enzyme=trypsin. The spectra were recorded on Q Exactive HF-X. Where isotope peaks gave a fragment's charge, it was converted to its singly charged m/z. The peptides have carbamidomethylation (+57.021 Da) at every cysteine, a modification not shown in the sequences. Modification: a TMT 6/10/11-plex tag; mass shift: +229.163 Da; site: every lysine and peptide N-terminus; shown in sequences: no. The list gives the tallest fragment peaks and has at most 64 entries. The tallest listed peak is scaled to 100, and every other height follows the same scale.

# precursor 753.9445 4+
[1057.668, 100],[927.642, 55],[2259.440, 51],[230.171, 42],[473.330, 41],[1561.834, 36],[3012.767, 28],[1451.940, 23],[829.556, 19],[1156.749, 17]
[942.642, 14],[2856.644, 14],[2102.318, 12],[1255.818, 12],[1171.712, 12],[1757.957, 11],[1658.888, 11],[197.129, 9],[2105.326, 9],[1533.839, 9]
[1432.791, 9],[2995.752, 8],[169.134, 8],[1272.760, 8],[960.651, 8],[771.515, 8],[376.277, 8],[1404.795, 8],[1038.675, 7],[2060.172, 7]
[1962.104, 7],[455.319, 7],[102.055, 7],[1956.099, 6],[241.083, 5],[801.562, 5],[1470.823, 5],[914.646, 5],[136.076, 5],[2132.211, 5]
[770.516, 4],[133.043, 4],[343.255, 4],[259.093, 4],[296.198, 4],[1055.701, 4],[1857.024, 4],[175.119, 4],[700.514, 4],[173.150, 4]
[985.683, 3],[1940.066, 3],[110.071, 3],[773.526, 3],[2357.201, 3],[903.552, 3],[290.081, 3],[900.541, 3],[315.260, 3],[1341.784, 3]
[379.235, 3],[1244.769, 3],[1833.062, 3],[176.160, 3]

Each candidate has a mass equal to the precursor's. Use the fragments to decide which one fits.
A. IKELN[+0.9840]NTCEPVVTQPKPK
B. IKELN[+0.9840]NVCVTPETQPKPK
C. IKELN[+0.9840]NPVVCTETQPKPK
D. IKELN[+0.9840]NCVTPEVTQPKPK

IKELN[+0.9840]NTCEPVVTQPKPK, option A.

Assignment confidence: confident
Assigned peaks: imm E at 102.055 | imm C(cam) at 133.043 | PV-CO internal at 169.134 | PV internal at 197.129 | cleaved tag at 230.171 | CE internal at 290.081 | PVV internal at 296.198 | a_1+ at 315.260 | b_1+ at 343.255 | y_1+ at 376.277 | y_2-H2O+ at 455.319 | y_2+ at 473.330 | b_2+ at 700.514 | a_3+ at 801.562 | b_3+ at 829.556 | a_4+ at 914.646 | y_4+ at 927.642 | b_4+ at 942.642 | y_5-NH3+ at 1038.675 | y_5+ at 1055.701 | b_5+ at 1057.668 | y_6+ at 1156.749 | b_6+ at 1171.712 | a_7+ at 1244.769 | y_7+ at 1255.818 | b_7+ at 1272.760 | a_8+ at 1404.795 | b_8+ at 1432.791 | y_9+ at 1451.940 | a_9+ at 1533.839 | b_9+ at 1561.834 | b_10+ at 1658.888 | b_11+ at 1757.957 | b_12+ at 1857.024 | b_13-H2O+ at 1940.066 | y_13+ at 1956.099 | precursor+ at 3012.767